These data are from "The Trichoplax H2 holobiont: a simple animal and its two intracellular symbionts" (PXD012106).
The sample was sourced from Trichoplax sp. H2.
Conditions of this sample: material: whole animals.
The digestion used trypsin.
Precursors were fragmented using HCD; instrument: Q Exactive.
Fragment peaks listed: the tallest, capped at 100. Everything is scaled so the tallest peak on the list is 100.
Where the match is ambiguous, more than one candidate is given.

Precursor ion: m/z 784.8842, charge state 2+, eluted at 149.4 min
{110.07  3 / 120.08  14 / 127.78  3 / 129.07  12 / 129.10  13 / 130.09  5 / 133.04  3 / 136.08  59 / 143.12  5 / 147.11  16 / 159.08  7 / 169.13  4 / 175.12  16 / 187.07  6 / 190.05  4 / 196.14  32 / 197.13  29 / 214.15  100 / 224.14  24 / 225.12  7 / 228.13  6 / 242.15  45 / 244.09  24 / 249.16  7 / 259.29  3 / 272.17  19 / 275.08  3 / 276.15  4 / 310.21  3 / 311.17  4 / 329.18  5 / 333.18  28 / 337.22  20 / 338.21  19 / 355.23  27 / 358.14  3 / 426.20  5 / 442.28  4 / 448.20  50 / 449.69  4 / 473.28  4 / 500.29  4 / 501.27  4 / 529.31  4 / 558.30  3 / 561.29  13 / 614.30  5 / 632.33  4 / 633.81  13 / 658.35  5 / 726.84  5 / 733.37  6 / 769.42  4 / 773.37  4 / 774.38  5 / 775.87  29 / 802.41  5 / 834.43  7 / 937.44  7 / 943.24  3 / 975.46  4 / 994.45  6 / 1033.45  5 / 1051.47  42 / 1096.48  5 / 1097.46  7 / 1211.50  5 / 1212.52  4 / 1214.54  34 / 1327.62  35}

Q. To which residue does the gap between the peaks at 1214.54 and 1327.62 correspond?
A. The spacing comes out at 113.08. That corresponds to leucine or isoleucine (L/I), residue mass 113.08.

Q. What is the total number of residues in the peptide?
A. 14 residues in total.

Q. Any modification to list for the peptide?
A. Yes. To report: carbamidomethylation on C6 and deamidation on N11.

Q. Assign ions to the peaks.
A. 129.10 [y1-H2O] | 130.09 [y1-NH3] | 133.04 [Imm-C(cam)] | 136.08 [Imm-Y] | 147.11 [y1] | 159.08 [internal GE-CO] | 187.07 [internal GE] | 214.15 [a2] | 224.14 [b2-H2O] | 225.12 [b2-NH3] | 242.15 [b2] | 276.15 [y2] | 333.18 [y3] | 337.22 [b3-H2O] | 338.21 [b3-NH3] | 355.23 [b3] | 448.20 [y4] | 500.29 [b4-H2O] | 501.27 [b4-NH3] | 558.30 [b5-NH3] | 561.29 [y5] | 632.33 [y6] | 733.37 [y7] | 775.87 [precursor-H2O++] | 834.43 [y8] | 937.44 [b8] | 994.45 [y9] | 1033.45 [y10-H2O] | 1051.47 [y10] | 1214.54 [y11] | 1327.62 [y12]

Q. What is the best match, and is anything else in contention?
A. QILYGC[Carbamidomethyl]TTAIN[Deamidated]GEK (confidence 99%)

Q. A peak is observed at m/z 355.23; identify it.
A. At m/z 355.23: b3, corresponding to the first 3 residues (QIL), charge 1+.

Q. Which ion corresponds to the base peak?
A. The peak at m/z 214.15 is the ion a2, which here means the first 2 residues (QI), charge 1+, minus CO.

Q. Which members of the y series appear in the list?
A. y1, y2, y3, y4, y5, y6, y7, y8, y9, y10, y11 and y12.